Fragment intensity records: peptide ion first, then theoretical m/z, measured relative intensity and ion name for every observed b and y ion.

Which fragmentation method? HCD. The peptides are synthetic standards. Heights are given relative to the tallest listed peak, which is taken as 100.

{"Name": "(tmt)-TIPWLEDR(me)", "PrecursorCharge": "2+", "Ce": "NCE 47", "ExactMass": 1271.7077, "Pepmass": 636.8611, "mzs": [942.504, 829.420, 732.367, 727.434, 546.288, 541.355, 444.302, 433.204, 415.214, 331.218, 304.162, 189.135], "intensities": [2, 14, 4, 9, 6, 3, 57, 3, 1, 89, 34, 100], "annotation": ["y7", "y6", "y5", "b4", "y4", "b3", "b2", "y3", "y6^2+", "b1", "y2", "y1"]}

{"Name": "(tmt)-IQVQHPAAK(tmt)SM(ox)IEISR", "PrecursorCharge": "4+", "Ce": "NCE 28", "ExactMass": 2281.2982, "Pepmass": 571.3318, "mzs": [835.499, 792.940, 724.411, 703.403, 698.440, 675.884, 674.392, 647.358, 640.366, 636.697, 617.362, 604.847, 593.683, 570.381, 555.989, 537.817, 528.962, 506.977, 504.278, 502.298, 483.276, 477.966, 471.313, 466.779, 418.253, 375.235, 343.254, 175.119], "intensities": [17, 9, 100, 3, 49, 9, 4, 2, 9, 4, 3, 2, 3, 16, 3, 3, 13, 1, 2, 4, 60, 2, 14, 2, 51, 3, 1, 5], "annotation": ["b5", "y12^2+", "y11^2+", "b15^3+", "b4", "y10^2+", "b14^3+", "y15^3+", "y9^2+", "b13^3+", "y5", "y8^2+", "b12^3+", "b3", "b11^3+", "b8^2+", "y12^3+", "b10^3+", "y4", "b7^2+", "y11^3+", "b9^3+", "b2", "b6^2+", "b5^2+", "y3", "b1", "y1"]}

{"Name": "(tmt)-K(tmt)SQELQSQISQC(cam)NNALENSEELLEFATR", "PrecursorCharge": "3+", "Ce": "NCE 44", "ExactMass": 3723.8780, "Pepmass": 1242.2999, "mzs": [1735.850, 1621.807, 1551.792, 1550.770, 1500.879, 1437.686, 1387.795, 1309.666, 1308.643, 1259.736, 1194.600, 1172.704, 1107.568, 1044.645, 978.525, 931.561, 858.488, 849.483, 802.519, 794.459, 750.943, 736.399, 694.401, 674.460, 630.372, 623.315, 587.428, 586.856, 554.288, 522.826, 494.272, 466.284, 401.763, 347.204, 337.734, 312.161, 294.218, 276.167, 175.119], "intensities": [3, 6, 8, 12, 3, 15, 18, 13, 20, 17, 15, 33, 9, 36, 20, 72, 2, 29, 27, 6, 9, 18, 42, 15, 44, 22, 39, 81, 2, 46, 51, 100, 21, 17, 4, 7, 3, 11, 40], "annotation": ["y15", "y14", "b23^2+", "y13", "b9", "y12", "b8", "b19^2+", "y11", "b7", "y10", "b6", "y9", "b5", "y8", "b4", "b11^2+", "y7", "b3", "b10^2+", "b9^2+", "y6", "b8^2+", "b2", "b7^2+", "y5", "b1", "b6^2+", "y9^2+", "b5^2+", "y4", "b4^2+", "b3^2+", "y3", "b2^2+", "y5^2+", "b1^2+", "y2", "y1"]}

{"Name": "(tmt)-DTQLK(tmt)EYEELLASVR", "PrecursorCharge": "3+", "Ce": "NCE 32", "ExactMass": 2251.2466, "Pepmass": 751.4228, "mzs": [1208.616, 1079.573, 1039.575, 990.041, 954.536, 946.524, 916.510, 911.006, 904.012, 854.464, 839.982, 797.922, 787.467, 783.440, 733.401, 687.387, 668.879, 658.425, 587.348, 574.303, 545.341, 522.826, 446.245, 432.257, 361.219, 345.197, 175.119], "intensities": [18, 27, 27, 36, 73, 55, 18, 64, 18, 100, 18, 100, 27, 27, 73, 18, 45, 27, 91, 18, 9, 36, 9, 18, 9, 45, 82], "annotation": ["y10", "y9", "b14^2+", "b13^2+", "y14^2+", "b12^2+", "y8", "b11^2+", "y13^2+", "b10^2+", "y12^2+", "b9^2+", "y7", "y11^2+", "b8^2+", "b4", "b7^2+", "y6", "b6^2+", "b3", "y5", "b5^2+", "b2", "y4", "y3", "b1", "y1"]}

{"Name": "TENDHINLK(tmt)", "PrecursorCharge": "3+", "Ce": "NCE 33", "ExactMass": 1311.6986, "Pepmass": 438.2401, "mzs": [716.487, 606.333, 603.403, 597.226, 541.811, 489.360, 484.790, 427.276, 376.276, 231.098], "intensities": [40, 8, 100, 6, 16, 26, 5, 29, 73, 14], "annotation": ["y4", "y8^2+", "y3", "b5", "y7^2+", "y2", "y6^2+", "y5^2+", "y1", "b2"]}

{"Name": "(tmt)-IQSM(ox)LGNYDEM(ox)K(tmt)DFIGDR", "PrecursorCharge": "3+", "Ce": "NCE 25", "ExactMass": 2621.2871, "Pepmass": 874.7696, "mzs": [1224.595, 1008.495, 678.345, 607.320, 343.254, 175.119], "intensities": [33, 67, 67, 67, 33, 100], "annotation": ["b17^2+", "b13^2+", "y9^2+", "y5", "b1", "y1"]}

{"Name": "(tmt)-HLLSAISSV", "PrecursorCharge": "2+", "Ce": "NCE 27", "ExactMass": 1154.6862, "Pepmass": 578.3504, "mzs": [951.582, 864.550, 751.466, 680.429, 593.397, 519.811, 480.313, 476.295, 432.779, 405.234, 376.237, 367.229, 340.718, 292.150, 205.118, 118.086], "intensities": [27, 77, 86, 15, 18, 10, 7, 65, 62, 7, 100, 73, 21, 34, 52, 7], "annotation": ["b7", "b6", "b5", "b4", "b3", "b8^2+", "b2", "b7^2+", "b6^2+", "y4", "b5^2+", "b1", "b4^2+", "y3", "y2", "y1"]}

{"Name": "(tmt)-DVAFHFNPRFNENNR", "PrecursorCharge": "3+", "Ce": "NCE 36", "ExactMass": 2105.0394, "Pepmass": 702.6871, "mzs": [1060.541, 1046.513, 966.471, 946.498, 909.450, 881.432, 852.428, 831.898, 799.430, 796.379, 793.359, 722.845, 662.371, 657.351, 654.316, 646.290, 580.781, 532.247, 530.774, 523.760, 515.303, 473.753, 444.266, 403.205, 400.219, 345.197, 289.162, 175.119], "intensities": [6, 2, 15, 3, 7, 34, 6, 10, 17, 7, 17, 8, 100, 5, 6, 8, 5, 3, 24, 16, 46, 12, 18, 20, 47, 36, 4, 39], "annotation": ["b7", "y8", "b14^2+", "b6", "b13^2+", "y14^2+", "b12^2+", "y13^2+", "b5", "y12^2+", "y6", "y11^2+", "b4", "b9^2+", "y10^2+", "y5", "y9^2+", "y4", "b7^2+", "y8^2+", "b3", "b6^2+", "b2", "y3", "b5^2+", "b1", "y2", "y1"]}

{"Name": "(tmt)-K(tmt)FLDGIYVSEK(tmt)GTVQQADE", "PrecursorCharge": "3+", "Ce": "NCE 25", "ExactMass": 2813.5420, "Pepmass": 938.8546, "mzs": [1420.712, 1204.637, 1177.190, 1113.161, 1063.627, 1013.103, 984.592, 805.963, 741.442, 697.926, 689.310, 648.392, 590.242, 566.860, 481.807, 462.183, 424.294, 334.124, 263.087], "intensities": [9, 15, 38, 78, 40, 9, 65, 15, 20, 56, 7, 42, 36, 42, 100, 20, 10, 7, 15], "annotation": ["y11", "y9", "b15^2+", "b14^2+", "b13^2+", "b12^2+", "b11^2+", "b10^2+", "b9^2+", "b8^2+", "y6", "b7^2+", "y5", "b6^2+", "b4^2+", "y4", "b3^2+", "y3", "y2"]}

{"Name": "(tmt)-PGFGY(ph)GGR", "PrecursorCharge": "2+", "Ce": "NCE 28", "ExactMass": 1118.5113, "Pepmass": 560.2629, "mzs": [945.407, 888.385, 793.303, 736.281, 589.213, 588.334, 531.313, 384.244, 289.162, 232.140, 175.119], "intensities": [84, 29, 24, 23, 46, 34, 61, 42, 15, 11, 100], "annotation": ["b7", "b6", "y7", "y6", "y5", "b4", "b3", "b2", "y3", "y2", "y1"]}

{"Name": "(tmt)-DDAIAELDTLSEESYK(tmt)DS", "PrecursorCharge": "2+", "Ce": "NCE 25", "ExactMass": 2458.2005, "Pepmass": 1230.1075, "mzs": [1177.586, 1173.547, 1072.536, 957.509, 844.425, 644.345, 460.224], "intensities": [100, 67, 67, 33, 33, 67, 67], "annotation": ["b17^2+", "y8", "b8", "b7", "b6", "b4", "b2"]}

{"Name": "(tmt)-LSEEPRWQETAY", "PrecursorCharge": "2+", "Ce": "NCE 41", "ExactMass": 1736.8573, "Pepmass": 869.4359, "mzs": [1395.618, 1308.585, 1179.543, 1050.500, 953.448, 785.424, 743.380, 692.857, 688.371, 628.335, 559.329, 471.266, 430.286, 343.254, 253.118, 182.081], "intensities": [14, 3, 7, 94, 6, 11, 4, 7, 100, 5, 61, 11, 29, 35, 6, 15], "annotation": ["y11", "y10", "y9", "y8", "y7", "b5", "b10^2+", "b9^2+", "b4", "b8^2+", "b3", "b6^2+", "b2", "b1", "y2", "y1"]}